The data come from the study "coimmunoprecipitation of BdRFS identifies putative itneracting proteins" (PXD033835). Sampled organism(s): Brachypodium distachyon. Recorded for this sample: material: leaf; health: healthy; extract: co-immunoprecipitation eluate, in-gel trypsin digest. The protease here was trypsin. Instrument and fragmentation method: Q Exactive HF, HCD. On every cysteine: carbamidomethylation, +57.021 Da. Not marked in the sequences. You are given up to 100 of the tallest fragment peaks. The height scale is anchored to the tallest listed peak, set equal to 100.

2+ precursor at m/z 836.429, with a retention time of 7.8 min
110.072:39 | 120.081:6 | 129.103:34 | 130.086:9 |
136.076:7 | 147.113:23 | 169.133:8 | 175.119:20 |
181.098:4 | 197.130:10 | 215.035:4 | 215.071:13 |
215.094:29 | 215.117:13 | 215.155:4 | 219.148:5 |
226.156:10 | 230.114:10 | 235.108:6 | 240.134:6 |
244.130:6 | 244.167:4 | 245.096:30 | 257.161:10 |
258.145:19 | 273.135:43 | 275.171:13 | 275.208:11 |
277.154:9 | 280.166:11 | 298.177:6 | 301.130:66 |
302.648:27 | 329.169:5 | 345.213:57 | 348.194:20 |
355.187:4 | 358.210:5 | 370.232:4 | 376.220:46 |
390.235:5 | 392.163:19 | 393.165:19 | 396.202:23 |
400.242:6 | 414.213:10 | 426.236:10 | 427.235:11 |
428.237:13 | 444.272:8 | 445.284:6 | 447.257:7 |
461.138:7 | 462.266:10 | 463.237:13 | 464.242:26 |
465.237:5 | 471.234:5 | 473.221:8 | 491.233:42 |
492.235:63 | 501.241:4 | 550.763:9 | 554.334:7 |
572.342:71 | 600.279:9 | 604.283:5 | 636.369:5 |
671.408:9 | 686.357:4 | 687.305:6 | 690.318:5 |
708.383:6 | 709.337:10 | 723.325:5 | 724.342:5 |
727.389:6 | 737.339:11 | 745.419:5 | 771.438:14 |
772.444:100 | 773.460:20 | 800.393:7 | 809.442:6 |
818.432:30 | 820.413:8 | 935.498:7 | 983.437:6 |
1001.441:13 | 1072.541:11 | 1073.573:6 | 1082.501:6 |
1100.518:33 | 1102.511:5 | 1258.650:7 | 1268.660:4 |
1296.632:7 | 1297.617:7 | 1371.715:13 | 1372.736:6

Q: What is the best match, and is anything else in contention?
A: HYIGEHTYVPVTQK
Probability: 99%

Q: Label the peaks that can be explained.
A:
- imm H, 110.072
- y1-H2O, 129.103
- y1-NH3, 130.086
- imm Y, 136.076
- y1, 147.113
- y2-H2O, 257.161
- y2-NH3, 258.145
- a2, 273.135
- y2, 275.171
- internal PVT-H2O, 280.166
- internal PVT, 298.177
- b2, 301.130
- y3-H2O, 358.210
- y3, 376.220
- b3-H2O, 396.202
- b3, 414.213
- internal PVTQ, 426.236
- b4, 471.234
- b9++, 550.763
- y5-H2O, 554.334
- y5, 572.342
- b5, 600.279
- y6, 671.408
- y12++, 686.357
- a6, 709.337
- b6, 737.339
- b8-H2O, 983.437
- b8, 1001.441
- b9-H2O, 1082.501
- b9, 1100.518
- y11, 1258.650
- b11, 1296.632
- y12, 1371.715

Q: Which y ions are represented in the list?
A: y1, y2, y3, y5, y6, y11 and y12.